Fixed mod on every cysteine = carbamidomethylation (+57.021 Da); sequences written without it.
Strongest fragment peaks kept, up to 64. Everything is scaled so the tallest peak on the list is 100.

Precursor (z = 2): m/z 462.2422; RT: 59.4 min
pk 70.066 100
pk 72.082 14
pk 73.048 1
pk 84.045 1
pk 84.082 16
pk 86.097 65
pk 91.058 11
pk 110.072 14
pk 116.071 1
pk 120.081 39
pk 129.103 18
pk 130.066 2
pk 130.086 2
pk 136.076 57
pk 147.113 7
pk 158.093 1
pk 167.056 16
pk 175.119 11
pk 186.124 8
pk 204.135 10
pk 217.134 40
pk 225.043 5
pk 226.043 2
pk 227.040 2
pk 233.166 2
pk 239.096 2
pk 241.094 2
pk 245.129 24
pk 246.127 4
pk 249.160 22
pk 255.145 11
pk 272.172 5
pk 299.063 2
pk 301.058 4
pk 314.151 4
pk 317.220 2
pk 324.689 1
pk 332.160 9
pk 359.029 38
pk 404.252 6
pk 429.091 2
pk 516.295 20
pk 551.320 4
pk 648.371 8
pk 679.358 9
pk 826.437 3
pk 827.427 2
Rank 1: PFYPFPR - 95%
Modifications: none
Molecular formula: C48H62N10O9
Precursor error: -0.3 ppm
Explained intensity: 50%
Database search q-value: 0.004
Fragment matches: immonium P (70.066); immonium F (120.081); immonium Y (136.076); y1-NH3 (158.093); y1 (175.119); a2 (217.134); b2 (245.129); y2-NH3 (255.145); y2 (272.172); y4 (516.295); y5 (679.358)

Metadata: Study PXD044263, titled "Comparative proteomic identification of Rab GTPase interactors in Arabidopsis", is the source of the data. The analysed material came from Arabidopsis thaliana. The study sought candidate interactors of post-Golgi Rab GTPases in Arabidopsis roots. GFP-tagged RAB-A5c, RAB-A2a and RAB-G3f were pulled down with anti-GFP beads from crosslinked microsomes, with untagged wild-type Col-0 plants as control, about three replicates per line. Interactor lists were ranked by comparing the proteomes. The peptides result from digestion with trypsin. Spectra from Q Exactive.